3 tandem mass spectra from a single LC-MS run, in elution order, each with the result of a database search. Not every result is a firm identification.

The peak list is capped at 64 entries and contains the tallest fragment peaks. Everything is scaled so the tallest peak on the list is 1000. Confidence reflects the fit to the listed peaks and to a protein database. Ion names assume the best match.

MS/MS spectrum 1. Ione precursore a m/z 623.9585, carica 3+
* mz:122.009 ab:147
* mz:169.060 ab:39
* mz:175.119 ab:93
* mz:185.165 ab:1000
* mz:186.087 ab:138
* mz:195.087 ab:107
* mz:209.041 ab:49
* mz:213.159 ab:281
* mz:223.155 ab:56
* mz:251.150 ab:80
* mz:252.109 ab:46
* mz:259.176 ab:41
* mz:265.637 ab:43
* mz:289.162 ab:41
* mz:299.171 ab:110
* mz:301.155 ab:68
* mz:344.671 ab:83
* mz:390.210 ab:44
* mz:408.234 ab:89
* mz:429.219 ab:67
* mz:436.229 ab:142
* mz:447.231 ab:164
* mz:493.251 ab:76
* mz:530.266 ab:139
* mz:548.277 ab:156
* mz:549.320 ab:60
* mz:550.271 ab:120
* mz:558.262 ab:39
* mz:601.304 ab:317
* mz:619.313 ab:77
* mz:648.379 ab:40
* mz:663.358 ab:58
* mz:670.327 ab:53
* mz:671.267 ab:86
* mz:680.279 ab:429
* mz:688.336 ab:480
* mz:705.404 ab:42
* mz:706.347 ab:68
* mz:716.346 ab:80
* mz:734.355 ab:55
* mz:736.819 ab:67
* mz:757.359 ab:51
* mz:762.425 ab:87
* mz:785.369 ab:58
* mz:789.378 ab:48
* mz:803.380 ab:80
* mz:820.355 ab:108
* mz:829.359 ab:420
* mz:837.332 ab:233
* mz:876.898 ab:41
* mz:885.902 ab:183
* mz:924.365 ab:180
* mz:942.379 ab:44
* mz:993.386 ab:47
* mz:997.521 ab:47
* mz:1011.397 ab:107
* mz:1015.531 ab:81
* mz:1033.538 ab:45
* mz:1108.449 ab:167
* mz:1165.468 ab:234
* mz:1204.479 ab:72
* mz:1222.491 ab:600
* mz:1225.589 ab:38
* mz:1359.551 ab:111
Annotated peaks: no ion series assigned
Candidate: unidentified
Observed mass: 1868.854 Da

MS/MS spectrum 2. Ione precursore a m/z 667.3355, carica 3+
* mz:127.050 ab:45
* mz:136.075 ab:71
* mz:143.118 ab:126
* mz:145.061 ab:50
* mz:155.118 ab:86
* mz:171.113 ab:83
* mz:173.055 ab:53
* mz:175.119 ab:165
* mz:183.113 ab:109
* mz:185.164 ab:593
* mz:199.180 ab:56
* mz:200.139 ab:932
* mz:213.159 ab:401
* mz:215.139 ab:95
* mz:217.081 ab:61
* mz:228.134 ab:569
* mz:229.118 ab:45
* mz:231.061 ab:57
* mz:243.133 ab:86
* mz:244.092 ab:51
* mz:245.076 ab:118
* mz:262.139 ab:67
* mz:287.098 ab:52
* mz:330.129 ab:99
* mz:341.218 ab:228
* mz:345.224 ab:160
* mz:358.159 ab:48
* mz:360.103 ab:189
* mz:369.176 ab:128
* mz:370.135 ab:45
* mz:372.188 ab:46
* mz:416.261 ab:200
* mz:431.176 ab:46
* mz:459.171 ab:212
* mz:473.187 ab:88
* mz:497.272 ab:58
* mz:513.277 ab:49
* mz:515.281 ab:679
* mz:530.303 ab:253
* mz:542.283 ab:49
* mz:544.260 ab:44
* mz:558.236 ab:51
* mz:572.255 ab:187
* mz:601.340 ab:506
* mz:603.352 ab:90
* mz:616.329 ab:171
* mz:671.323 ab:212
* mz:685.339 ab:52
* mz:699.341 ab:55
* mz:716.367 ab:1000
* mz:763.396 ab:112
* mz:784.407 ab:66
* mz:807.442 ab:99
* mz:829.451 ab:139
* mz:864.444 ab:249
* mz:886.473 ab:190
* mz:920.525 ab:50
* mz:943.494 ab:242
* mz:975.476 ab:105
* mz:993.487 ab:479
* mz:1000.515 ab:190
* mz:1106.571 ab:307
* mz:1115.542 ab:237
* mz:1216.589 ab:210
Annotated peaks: 175.119 = y1 +R, 345.224 = y3 +GL, 416.261 = y4 +A, 530.303 = y5 +N, 601.340 = y6 +A, 716.367 = y7 +D, 829.451 = y8 +L, 886.473 = y9 +G, 943.494 = y10 +G, 1000.515 = y11 +G, 1115.542 = y12 +N[Deamidated], 1216.589 = y13 +T, 213.159 = b2 +VI, 542.283 = b5 +VDD, 671.323 = b6 +E, 784.407 = b7 +I, 513.277 = y5-17, 699.341 = y7-17, 185.164 = a2, 143.118 = int(GL-28), 145.061 = int(N[Deamidated]G-28), 171.113 = int(GL), 173.055 = int(N[Deamidated]G), 215.139 = int(IT), 217.081 = int(TN[Deamidated]), 228.134 = int(GGL), 229.118 = int(LD), 231.061 = int(DD), 243.133 = int(EI), 245.076 = int(DE), 287.098 = int(N[Deamidated]GGG), 330.129 = int(VDD), 358.159 = int(DEI), 360.103 = int(DDE), 459.171 = int(VDDE), 473.187 = int(DDEI)
Candidate: VIVDDEITN[Deamidated]GGGLDANAGLR - very high
Molecular formula: C83H138N24O33
Error: -0.6 ppm
Observed mass: 1998.985 Da

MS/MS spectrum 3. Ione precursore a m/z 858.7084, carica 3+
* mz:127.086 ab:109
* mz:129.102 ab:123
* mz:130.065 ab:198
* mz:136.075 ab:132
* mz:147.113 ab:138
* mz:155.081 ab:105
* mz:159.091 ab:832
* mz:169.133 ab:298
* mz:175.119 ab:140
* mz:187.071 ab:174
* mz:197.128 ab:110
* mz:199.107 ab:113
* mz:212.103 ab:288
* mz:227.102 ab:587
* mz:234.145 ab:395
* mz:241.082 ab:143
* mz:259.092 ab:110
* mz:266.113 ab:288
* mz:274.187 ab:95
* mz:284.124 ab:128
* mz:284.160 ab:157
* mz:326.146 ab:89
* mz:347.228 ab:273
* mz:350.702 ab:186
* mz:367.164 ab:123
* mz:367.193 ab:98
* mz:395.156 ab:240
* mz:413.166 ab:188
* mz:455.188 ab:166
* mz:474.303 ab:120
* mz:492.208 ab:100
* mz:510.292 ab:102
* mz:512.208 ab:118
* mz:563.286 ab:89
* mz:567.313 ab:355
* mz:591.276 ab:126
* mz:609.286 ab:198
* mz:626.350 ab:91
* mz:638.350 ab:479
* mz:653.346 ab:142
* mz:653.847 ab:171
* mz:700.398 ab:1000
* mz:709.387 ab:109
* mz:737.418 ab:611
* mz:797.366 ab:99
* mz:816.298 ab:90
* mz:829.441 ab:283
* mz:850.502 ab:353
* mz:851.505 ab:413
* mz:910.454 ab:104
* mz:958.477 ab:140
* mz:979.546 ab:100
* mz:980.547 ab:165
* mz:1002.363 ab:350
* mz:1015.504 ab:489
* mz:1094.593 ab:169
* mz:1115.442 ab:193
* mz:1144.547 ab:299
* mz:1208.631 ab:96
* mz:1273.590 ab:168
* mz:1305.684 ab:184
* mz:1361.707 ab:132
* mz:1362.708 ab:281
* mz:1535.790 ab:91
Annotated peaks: 175.119 = y1 +R, 274.187 = y2 +V, 474.303 = y4 +TV, 700.398 = y6 +PE, 350.702 = y6^2, 829.441 = y7 +E, 958.477 = y8 +E, 1015.504 = y9 +G, 1144.547 = y10 +E, 1273.590 = y11 +E, 816.298 = b7, 1002.363 = b9 +AD, 1115.442 = b10 +L, 413.166 = int(GEEP), 159.091 = imm. W
Candidate: LN[Deamidated]NDDQDADLWEEGEEPETVVR - low; LNN[Deamidated]DDQDADLWEEGEEPETVVR - very low; LNNDDQ[Deamidated]DADLWEEGEEPETVVR - very low
The doubt is over which residue is modified.
Source protein: Putative rRNA methyltransferase (AXG93_1774s1070, A0A176W1Q6)
Observed mass: 2573.103 Da

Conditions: Source organism: Marchantia polymorpha. Peptides were generated by digestion with trypsin. Which instrument and fragmentation? Orbitrap Exploris 480 and HCD.